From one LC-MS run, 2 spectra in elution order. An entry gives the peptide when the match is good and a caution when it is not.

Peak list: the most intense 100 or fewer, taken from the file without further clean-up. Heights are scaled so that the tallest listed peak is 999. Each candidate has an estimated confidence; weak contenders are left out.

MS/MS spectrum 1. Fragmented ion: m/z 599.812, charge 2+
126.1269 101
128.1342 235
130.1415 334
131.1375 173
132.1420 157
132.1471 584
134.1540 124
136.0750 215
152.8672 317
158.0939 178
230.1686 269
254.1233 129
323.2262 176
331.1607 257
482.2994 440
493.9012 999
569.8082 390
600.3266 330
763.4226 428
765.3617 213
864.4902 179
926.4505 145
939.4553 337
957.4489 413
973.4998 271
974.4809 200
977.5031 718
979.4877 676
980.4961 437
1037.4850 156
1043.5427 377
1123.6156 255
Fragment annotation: -
Possible peptides: unassigned

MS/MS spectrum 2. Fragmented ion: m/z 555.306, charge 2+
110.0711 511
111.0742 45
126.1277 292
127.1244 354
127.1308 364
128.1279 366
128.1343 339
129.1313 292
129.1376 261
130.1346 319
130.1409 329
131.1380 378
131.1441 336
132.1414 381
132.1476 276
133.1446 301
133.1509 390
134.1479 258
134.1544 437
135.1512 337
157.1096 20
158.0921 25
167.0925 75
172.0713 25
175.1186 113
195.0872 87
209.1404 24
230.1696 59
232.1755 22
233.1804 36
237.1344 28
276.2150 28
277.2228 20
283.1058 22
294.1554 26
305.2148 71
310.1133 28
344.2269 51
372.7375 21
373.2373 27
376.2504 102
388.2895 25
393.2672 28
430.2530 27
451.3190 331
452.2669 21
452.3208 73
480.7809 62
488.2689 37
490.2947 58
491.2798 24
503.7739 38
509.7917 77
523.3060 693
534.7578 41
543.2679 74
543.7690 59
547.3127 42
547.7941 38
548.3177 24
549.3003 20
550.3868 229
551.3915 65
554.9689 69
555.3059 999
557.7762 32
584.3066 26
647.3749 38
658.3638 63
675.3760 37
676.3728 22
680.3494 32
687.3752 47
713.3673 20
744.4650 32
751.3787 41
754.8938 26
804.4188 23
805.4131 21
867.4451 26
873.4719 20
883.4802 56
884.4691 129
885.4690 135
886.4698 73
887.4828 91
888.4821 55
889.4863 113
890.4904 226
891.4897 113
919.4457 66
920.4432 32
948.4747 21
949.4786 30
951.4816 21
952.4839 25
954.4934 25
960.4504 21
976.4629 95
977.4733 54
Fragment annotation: y1 +R (175.1186), y6 (658.3638), b4 (751.3787), y1-H2O (157.1096), y1-NH3 (158.0921), y5-NH3 (584.3066), b4-CH4SO (687.3752), precursor-CH4SO++ (523.3060), precursor++ (555.3059), intact tag (305.2148), tag reporter (126.1277), tag reporter (127.1244), tag reporter (127.1308), tag reporter (128.1279), tag reporter (128.1343), tag reporter (129.1313), tag reporter (129.1376), tag reporter (130.1346), tag reporter (130.1409), tag reporter (131.1380), tag reporter (131.1441), tag reporter (132.1414), tag reporter (132.1476), tag reporter (133.1446), tag reporter (133.1509), tag reporter (134.1479), tag reporter (134.1544), tag reporter (135.1512)
Possible peptides:
1. (+304.21)-M(+15.99)GQNLAR	45%

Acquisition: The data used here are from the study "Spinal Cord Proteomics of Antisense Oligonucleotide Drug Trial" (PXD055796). Taxonomy: Homo sapiens. The sample: run type: fraction series; material: spinal cord tissue; extract: high-pH reversed-phase peptide fraction; fraction: 58. Proteins were cut into peptides with trypsin. Fragmentation by HCD; spectra measured on Orbitrap Astral.